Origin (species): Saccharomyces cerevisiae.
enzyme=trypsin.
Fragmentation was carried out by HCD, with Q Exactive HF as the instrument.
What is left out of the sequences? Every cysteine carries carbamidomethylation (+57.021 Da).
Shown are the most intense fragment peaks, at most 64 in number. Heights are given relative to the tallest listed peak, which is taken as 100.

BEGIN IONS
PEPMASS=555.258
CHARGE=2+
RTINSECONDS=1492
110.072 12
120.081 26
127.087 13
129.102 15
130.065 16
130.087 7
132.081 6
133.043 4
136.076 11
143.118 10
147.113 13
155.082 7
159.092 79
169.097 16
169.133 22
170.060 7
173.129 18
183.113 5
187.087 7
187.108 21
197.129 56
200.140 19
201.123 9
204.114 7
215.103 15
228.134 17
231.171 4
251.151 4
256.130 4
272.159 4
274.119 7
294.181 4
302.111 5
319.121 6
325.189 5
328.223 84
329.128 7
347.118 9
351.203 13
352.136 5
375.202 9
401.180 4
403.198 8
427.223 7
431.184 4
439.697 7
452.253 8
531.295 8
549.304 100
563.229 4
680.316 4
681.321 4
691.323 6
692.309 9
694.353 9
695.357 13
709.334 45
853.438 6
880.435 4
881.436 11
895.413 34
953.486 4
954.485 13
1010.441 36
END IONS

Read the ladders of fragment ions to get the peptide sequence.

The precursor ion (m/z 555.258, charge 2+) has a neutral mass of 1108.501 Da.

With water plus a proton (19.018) as the starting point, the y ladder from the C-terminus reads:
y1 147.113: +128.095 = K
y2 294.181: +147.068 = F
y3 351.203: +57.022 = G
y4 452.253: +101.050 = T
y5 549.304: +97.051 = P
y6 709.334: +160.030 = C(+57.02)
y7 895.413: +186.079 = W
y8 1010.441: +115.028 = D
Gap from the last y ion to MH+: 99.07 = V

b-ion series, N-terminus onward, starting at 1.007 (a proton):
b2 215.103: +214.096 = perhaps D + V (order unknown)
b3 401.180: +186.077 = W

The matched sequence, VDWCPTGFK, has a theoretical mass of 1108.501 Da.

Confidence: 0.99
Annotated peaks: 147.11 = y1; 294.18 = y2; 351.20 = y3; 452.25 = y4; 549.30 = y5; 709.33 = y6; 895.41 = y7; 1010.44 = y8; 215.10 = b2; 401.18 = b3; 129.10 = y1-H2O; 130.09 = y1-NH3; 531.30 = y5-H2O; 691.32 = y6-H2O; 692.31 = y6-NH3; 439.70 = y7-NH3++; 187.11 = a2; 256.13 = int PTG; 274.12 = int DW-CO; 302.11 = int DW; 319.12 = int WC-CO; 347.12 = int WC; 403.20 = int PTGF; 120.08 = imm F; 133.04 = imm C(cam); 159.09 = imm W